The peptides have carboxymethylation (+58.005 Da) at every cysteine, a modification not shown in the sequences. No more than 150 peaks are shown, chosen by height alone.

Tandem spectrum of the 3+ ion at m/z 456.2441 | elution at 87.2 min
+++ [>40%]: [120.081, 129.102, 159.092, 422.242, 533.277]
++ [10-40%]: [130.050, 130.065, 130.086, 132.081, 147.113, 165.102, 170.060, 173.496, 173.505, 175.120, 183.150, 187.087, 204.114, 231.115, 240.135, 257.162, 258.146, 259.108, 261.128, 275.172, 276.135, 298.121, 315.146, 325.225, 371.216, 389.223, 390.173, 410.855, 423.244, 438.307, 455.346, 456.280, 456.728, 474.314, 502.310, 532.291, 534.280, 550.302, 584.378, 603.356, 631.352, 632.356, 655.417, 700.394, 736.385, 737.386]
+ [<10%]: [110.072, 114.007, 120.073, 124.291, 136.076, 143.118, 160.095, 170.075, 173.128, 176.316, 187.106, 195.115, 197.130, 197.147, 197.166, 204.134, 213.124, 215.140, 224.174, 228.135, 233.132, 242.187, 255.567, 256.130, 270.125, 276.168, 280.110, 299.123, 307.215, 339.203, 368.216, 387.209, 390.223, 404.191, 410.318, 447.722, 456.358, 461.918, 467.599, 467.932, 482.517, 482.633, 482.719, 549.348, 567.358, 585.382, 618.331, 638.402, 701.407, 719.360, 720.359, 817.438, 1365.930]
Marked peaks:
  147.113 y1
  275.172 y2
  422.242 y3
  550.302 y4
  736.385 y5
  242.187 b2
  389.223 b3
  195.115 b3++
  502.310 b4
  631.352 b5
  817.438 b6
  129.102 y1-H2O
  130.086 y1-NH3
  257.162 y2-H2O
  258.146 y2-NH3
  532.291 y4-H2O
  533.277 y4-NH3
  719.360 y5-NH3
  224.174 b2-H2O
  325.225 b3-CH4SO
  371.216 b3-H2O
  438.307 b4-CH4SO
  474.314 a4
  603.356 a5
  233.132 LM[Oxidation]-CO internal
  261.128 LM[Oxidation] internal
  276.135 QF internal
  315.146 WQ internal
  390.173 M[Oxidation]LE internal
  120.081 immonium F
  159.092 immonium W
  160.095 immonium W M+1
  390.223 b3 M+1
  423.244 y3 M+1
  534.280 y4-NH3 M+1
  632.356 b5 M+1
  737.386 y5 M+1
Peptide matches: {"KLM[Oxidation]LEWQFQK": "99%"}
Calculated mass: 1365.7115 Da; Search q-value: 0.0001; Neutral mass: 1365.710 Da; Stretches of unproven order: K1-L2

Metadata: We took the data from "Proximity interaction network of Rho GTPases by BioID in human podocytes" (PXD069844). Material from Homo sapiens was analysed. Experimental condition: material: immortalized podocytes, streptavidin pulldown; treatment: BioID bait Cdc42; genotype: wild type. The digestion used trypsin. The measurements were made on Orbitrap Fusion.